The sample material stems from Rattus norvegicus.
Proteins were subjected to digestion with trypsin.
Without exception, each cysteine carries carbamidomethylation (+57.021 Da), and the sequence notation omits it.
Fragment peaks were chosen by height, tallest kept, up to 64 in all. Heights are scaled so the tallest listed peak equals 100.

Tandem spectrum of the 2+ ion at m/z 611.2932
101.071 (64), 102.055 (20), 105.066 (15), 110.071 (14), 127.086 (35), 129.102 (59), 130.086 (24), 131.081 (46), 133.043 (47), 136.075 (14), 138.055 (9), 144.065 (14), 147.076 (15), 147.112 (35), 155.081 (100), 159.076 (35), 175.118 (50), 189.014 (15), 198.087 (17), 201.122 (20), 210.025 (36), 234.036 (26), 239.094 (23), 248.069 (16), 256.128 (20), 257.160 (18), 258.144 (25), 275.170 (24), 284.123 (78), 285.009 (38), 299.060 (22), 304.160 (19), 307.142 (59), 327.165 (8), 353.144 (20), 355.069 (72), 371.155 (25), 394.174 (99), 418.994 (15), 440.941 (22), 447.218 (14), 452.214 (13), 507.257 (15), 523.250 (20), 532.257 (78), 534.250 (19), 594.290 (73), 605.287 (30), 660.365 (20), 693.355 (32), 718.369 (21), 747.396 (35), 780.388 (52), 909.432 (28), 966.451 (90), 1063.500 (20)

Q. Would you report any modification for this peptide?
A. No.

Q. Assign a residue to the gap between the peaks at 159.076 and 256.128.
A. With a residue mass of 97.053, proline (P) matches the gap of 97.052.

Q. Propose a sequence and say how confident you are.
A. ASPGESVSISCK
Posterior probability: 0.99
Lower-ranked matches: none found

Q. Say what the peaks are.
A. [(394.174, "y3"), (966.451, "y9"), (284.123, "PGE internal"), (532.257, "y10++"), (594.290, "y5"), (129.102, "y1-H2O"), (307.142, "y2"), (780.388, "y7"), (133.043, "imm. C(cam)"), (131.081, "a2"), (147.112, "y1"), (159.076, "b2"), (693.355, "y6"), (909.432, "y8"), (371.155, "SPGE internal"), (130.086, "y1-NH3"), (523.250, "y10-H2O++"), (256.128, "b3"), (102.055, "imm. E"), (1063.500, "y10"), (507.257, "y4")]

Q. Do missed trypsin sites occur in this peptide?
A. Missed cleavages: none.

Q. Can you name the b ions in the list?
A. b2 and b3.